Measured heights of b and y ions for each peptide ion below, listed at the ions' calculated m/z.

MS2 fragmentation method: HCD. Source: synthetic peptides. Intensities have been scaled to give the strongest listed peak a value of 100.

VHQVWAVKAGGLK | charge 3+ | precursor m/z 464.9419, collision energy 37
147.11 : 46 [y1]
237.13 : 94 [b2]
260.20 : 10 [y2]
287.19 : 9 [y6²⁺]
317.22 : 9 [y3]
325.67 : 1 [b5²⁺]
336.72 : 5 [y7²⁺]
361.19 : 2 [b6²⁺]
365.19 : 86 [b3]
372.24 : 4 [y8²⁺]
374.24 : 35 [y4]
445.28 : 100 [y5]
464.26 : 32 [b4]
465.28 : 16 [y9²⁺]
514.82 : 2 [y10²⁺]
573.37 : 73 [y6]
647.37 : 1 [y12²⁺]
650.34 : 11 [b5]
672.44 : 38 [y7]
721.38 : 41 [b6]
743.48 : 43 [y8]
820.45 : 8 [b7]
929.56 : 32 [y9]
1028.63 : 5 [y10]

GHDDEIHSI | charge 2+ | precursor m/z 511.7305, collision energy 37
110.07 : 100 [immonium H]
132.10 : 4 [y1]
195.09 : 49 [b2]
219.13 : 9 [y2]
310.11 : 7 [b3]
356.19 : 17 [y3]
402.67 : 6 [b7²⁺]
425.14 : 9 [b4]
446.18 : 2 [b8²⁺]
469.28 : 1 [y4]
483.22 : 2 [y8²⁺]
554.18 : 32 [b5]
598.32 : 1 [y5]
667.27 : 25 [b6]
713.35 : 1 [y6]
804.33 : 1 [b7]
828.37 : 4 [y7]

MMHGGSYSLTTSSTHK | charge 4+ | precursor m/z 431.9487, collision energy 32
147.11 : 45 [y1]
284.17 : 40 [y2]
330.67 : 18 [y6²⁺]
381.19 : 16 [y7²⁺]
385.22 : 17 [y3]
400.15 : 18 [b3]
426.16 : 11 [b8²⁺]
437.74 : 7 [y8²⁺]
457.17 : 6 [b4]
472.25 : 50 [y4]
514.19 : 4 [b5]
559.28 : 100 [y5]
601.22 : 32 [b6]
660.33 : 86 [y6]
761.38 : 72 [y7]
764.29 : 17 [b7]
851.32 : 35 [b8]
874.46 : 6 [y8]
964.40 : 5 [b9]

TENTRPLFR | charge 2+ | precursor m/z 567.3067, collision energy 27
175.12 : 87 [y1]
231.10 : 23 [b2]
395.24 : 13 [y6²⁺]
452.26 : 100 [y7²⁺]
532.32 : 50 [y4]
602.29 : 29 [b5]
812.43 : 8 [b7]
959.49 : 62 [b8]

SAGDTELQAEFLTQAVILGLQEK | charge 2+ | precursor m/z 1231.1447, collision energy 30
159.08 : 5 [b2]
216.10 : 2 [b3]
276.16 : 10 [y2]
331.12 : 19 [b4]
404.21 : 18 [y3]
432.17 : 13 [b5]
517.30 : 17 [y4]
561.22 : 32 [b6]
574.32 : 100 [y5]
674.30 : 31 [b7]
687.40 : 92 [y6]
800.49 : 78 [y7]
802.36 : 25 [b8]
873.39 : 18 [b9]
899.56 : 31 [y8]
970.59 : 35 [y9]
1002.44 : 15 [b10]
1098.65 : 26 [y10]
1149.51 : 8 [b11]
1199.70 : 61 [y11]
1262.59 : 3 [b12]
1312.78 : 41 [y12]
1459.85 : 39 [y13]
1588.89 : 26 [y14]
1659.93 : 32 [y15]
1787.99 : 9 [y16]
1901.07 : 3 [y17]

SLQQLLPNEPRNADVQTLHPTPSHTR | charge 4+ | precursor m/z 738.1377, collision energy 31
175.12 : 7 [y1]
201.12 : 20 [b2]
329.18 : 14 [b3]
398.21 : 7 [y7²⁺]
457.24 : 12 [b4]
466.74 : 17 [y8²⁺]
523.28 : 2 [y9²⁺]
570.32 : 11 [b5]
573.80 : 3 [y10²⁺]
597.31 : 9 [y5]
643.00 : 14 [y17³⁺]
683.41 : 2 [b6]
687.37 : 11 [y12²⁺]
698.36 : 4 [y6]
724.03 : 2 [y19³⁺]
756.38 : 100 [y20³⁺]
780.40 : 4 [y14²⁺]
788.91 : 2 [b14²⁺]
794.08 : 45 [y21³⁺]
795.41 : 83 [y7]
817.43 : 2 [b22³⁺]
831.77 : 33 [y22³⁺]
837.42 : 2 [y15²⁺]
874.46 : 29 [y23³⁺]
917.14 : 5 [y24³⁺]
932.47 : 16 [y8]
964.00 : 2 [y17²⁺]
1045.55 : 2 [y9]
1134.07 : 8 [y20²⁺]
1146.60 : 2 [y10]
1190.61 : 2 [y21²⁺]
1337.69 : 2 [b24²⁺]

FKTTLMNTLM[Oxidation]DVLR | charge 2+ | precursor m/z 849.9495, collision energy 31
175.12 : 27 [y1]
276.17 : 100 [b2]
288.20 : 11 [y2]
377.22 : 29 [b3]
387.27 : 25 [y3]
478.27 : 9 [b4]
502.30 : 9 [y4]
591.35 : 23 [b5]
649.33 : 11 [y5]
722.39 : 17 [b6]
762.42 : 13 [y6]
776.42 : 21 [y13²⁺]
836.43 : 7 [b7]
863.47 : 23 [y7]
977.51 : 48 [y8]
1108.55 : 75 [y9]
1221.63 : 23 [y10]
1322.68 : 32 [y11]
1423.73 : 58 [y12]

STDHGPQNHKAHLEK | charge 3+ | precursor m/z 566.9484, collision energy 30
147.11 : 54 [y1]
189.09 : 16 [b2]
276.16 : 31 [y2]
431.75 : 30 [y7²⁺]
441.17 : 38 [b4]
551.75 : 12 [b10²⁺]
587.27 : 9 [b11²⁺]
597.34 : 62 [y5]
601.33 : 26 [y10²⁺]
629.84 : 100 [y11²⁺]
655.80 : 17 [b12²⁺]
698.37 : 72 [y12²⁺]
712.34 : 46 [b13²⁺]
725.43 : 47 [y6]
755.88 : 56 [y13²⁺]
776.87 : 70 [b14²⁺]
837.35 : 27 [b8]

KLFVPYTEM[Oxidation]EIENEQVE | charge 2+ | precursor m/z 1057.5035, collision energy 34
148.06 : 26 [y1]
242.19 : 7 [b2]
247.13 : 14 [y2]
375.19 : 7 [y3]
389.25 : 16 [b3]
488.32 : 100 [b4]
585.38 : 3 [b5]
627.81 : 3 [b10²⁺]
748.44 : 12 [b6]
849.49 : 7 [b7]
870.41 : 5 [b14²⁺]
978.53 : 8 [b8]
1125.56 : 6 [b9]
1254.61 : 12 [b10]
1367.69 : 5 [b11]

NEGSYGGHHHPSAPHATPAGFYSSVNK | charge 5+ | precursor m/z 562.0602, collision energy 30
147.11 : 7 [y1]
224.13 : 1 [y4²⁺]
244.09 : 23 [b2]
261.16 : 26 [y2]
267.65 : 4 [y5²⁺]
301.11 : 2 [b3]
349.18 : 12 [y6²⁺]
360.22 : 15 [y3]
422.71 : 1 [y7²⁺]
447.26 : 29 [y4]
522.56 : 7 [b15³⁺]
534.29 : 100 [y5]
538.72 : 2 [b10²⁺]
546.24 : 7 [b16³⁺]
579.92 : 28 [b17³⁺]
612.27 : 2 [b18³⁺]
635.95 : 6 [b19³⁺]
654.96 : 34 [b20³⁺]
697.35 : 49 [y6]
703.98 : 2 [b21³⁺]
783.34 : 8 [b15²⁺]
802.31 : 2 [b8]
818.85 : 7 [b16²⁺]
844.42 : 2 [y7]
869.38 : 24 [b17²⁺]
901.44 : 5 [y8]
939.37 : 2 [b9]
981.93 : 16 [b20²⁺]
1055.47 : 2 [b21²⁺]
1069.53 : 5 [y10]
1076.43 : 6 [b10]

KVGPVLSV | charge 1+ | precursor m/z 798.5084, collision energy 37
205.12 : 100 [y2]
228.17 : 23 [b2]
285.19 : 51 [b3]
318.20 : 63 [y3]
481.31 : 61 [b5]
514.32 : 43 [y5]
571.34 : 26 [y6]
594.40 : 71 [b6]
681.43 : 24 [b7]

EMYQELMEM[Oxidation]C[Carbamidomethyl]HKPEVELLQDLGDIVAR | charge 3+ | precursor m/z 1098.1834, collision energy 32
175.12 : 34 [y1]
246.16 : 17 [y2]
261.09 : 93 [b2]
345.22 : 18 [y3]
424.15 : 21 [b3]
458.31 : 82 [y4]
552.21 : 23 [b4]
573.34 : 12 [y5]
630.36 : 51 [y6]
681.25 : 34 [b5]
743.44 : 93 [y7]
794.34 : 19 [b6]
833.95 : 7 [y15²⁺]
858.47 : 66 [y8]
898.00 : 23 [y16²⁺]
966.53 : 9 [y17²⁺]
986.53 : 84 [y9]
1046.55 : 6 [y18²⁺]
1097.47 : 6 [b17²⁺]
1099.61 : 100 [y10]
1120.06 : 6 [y19²⁺]
1184.59 : 15 [y20²⁺]
1212.69 : 29 [y11]
1250.11 : 17 [y21²⁺]
1306.65 : 13 [y22²⁺]
1341.74 : 29 [y12]
1435.20 : 6 [y24²⁺]
1440.81 : 10 [y13]
1666.90 : 61 [y15]
1795.00 : 6 [y16]